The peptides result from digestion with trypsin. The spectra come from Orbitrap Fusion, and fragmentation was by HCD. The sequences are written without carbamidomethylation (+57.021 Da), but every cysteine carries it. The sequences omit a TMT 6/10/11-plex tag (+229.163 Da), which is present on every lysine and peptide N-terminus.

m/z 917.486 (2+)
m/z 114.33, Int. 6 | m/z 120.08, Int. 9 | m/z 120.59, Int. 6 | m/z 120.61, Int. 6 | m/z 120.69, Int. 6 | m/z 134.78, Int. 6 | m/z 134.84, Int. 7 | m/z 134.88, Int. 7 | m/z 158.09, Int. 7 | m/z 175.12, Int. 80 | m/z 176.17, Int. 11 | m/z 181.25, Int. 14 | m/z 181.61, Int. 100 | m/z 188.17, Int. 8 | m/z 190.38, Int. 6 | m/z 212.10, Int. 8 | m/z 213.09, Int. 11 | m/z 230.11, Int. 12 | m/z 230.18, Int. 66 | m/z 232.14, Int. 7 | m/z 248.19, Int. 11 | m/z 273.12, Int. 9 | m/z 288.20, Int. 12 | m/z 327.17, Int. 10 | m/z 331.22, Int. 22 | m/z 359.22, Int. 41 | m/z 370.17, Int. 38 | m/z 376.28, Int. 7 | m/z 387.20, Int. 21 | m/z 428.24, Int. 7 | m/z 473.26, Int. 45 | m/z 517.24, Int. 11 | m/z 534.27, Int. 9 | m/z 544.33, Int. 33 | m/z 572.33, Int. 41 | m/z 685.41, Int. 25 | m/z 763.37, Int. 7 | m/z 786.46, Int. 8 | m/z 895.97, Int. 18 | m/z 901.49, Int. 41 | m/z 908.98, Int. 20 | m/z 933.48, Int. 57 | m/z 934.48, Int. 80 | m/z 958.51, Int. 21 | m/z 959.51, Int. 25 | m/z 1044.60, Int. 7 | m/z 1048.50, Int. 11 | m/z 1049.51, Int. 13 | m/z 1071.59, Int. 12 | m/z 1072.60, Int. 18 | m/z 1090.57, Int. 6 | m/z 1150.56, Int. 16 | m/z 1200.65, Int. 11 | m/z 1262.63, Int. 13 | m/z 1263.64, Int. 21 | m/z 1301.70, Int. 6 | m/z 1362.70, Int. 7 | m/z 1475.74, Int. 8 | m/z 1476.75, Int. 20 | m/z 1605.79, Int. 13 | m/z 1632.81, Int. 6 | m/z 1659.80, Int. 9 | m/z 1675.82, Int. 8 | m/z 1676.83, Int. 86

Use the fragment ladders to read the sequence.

Precursor neutral mass is 1832.957 Da (m/z 917.486, charge state 2+).

From a start of water plus a proton (19.018), the y ions read from the C-terminal end:
y1 175.12: +156.10 = R
y3 387.20: +212.08 = a gap that fits D + P (order open)
y4 534.27: +147.07 = F
y6 763.37: +229.10 = a gap that fits Q + T (order open)
y8 933.48: +170.11 = a gap that fits A + V, or G + L/I (order open)
y9 1048.50: +115.02 = D
y11 1262.63: +214.13 = a gap that fits L/I + T (order open)
y13 1475.74: +213.11 = a gap that fits G + R, or N + V (order open)
Beyond the last y ion, up to the whole peptide (MH+): 358.22 = E with the terminal +229.16

Beginning at a proton (1.007), read the b ions from the N-terminus:
b1 359.22: +358.21 = E with the terminal +229.16
b2 473.26: +114.04 = N
b3 572.33: +99.07 = V
b4 685.41: +113.08 = L/I
b5 786.46: +101.05 = T
b6 901.49: +115.03 = D
b7 958.51: +57.02 = G
b8 1071.59: +113.08 = L/I

Partial sequence: ENVLTDGL(229.10 Da)F(212.08 Da)R. L stands for leucine or isoleucine, which have the same mass.

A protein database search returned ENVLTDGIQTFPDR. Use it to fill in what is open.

The gap of 229.10 is QT, calculated 229.106.
The gap of 212.08 is PD, calculated 212.080.
Calculated mass 1832.947 Da; observed 1832.957 Da.

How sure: secure
Peaks accounted for: imm(F) (120.08), y(1)-NH3 (158.09), y(1) (175.12), internal-QT-H2O (212.10), internal-PD (213.09), internal-QT (230.11), y(2)-NH3 (273.12), a(1) (331.22), b(1) (359.22), y(3)-NH3 (370.17), y(3) (387.20), b(2) (473.26), y(4)-NH3 (517.24), y(4) (534.27), a(3) (544.33), b(3) (572.33), b(4) (685.41), y(6) (763.37), b(5) (786.46), b(6) (901.49), precursor-NH3²⁺ (908.98), y(8) (933.48), b(7) (958.51), b(7) M+1 (959.51), y(9) (1048.50), y(9) M+1 (1049.51), b(8) (1071.59), y(11) (1262.63), y(13) (1475.74)